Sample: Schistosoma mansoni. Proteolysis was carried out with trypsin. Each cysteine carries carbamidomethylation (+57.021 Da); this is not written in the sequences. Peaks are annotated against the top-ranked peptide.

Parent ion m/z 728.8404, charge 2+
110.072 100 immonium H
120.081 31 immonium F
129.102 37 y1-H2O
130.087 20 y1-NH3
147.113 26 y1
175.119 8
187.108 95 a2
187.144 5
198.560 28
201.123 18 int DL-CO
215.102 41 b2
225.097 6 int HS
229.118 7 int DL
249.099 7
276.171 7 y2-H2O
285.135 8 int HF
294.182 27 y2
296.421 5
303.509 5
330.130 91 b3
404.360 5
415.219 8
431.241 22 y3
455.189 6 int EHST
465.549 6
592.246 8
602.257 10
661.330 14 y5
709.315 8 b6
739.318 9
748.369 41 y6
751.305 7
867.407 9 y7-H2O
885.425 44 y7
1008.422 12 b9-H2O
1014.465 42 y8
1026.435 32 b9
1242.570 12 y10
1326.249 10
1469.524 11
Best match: DVDLEHSTEHFK
ID confidence: 99%
PTMs: none
Chemical formula: C63H93N17O23
Calculated mass: 1455.6630 Da
Mass error: +2.2 ppm
Bonds covered: 9 of 11
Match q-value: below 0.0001
Neutral mass: 1455.666 Da
Stretches of unproven order: D1-V2, T8-E9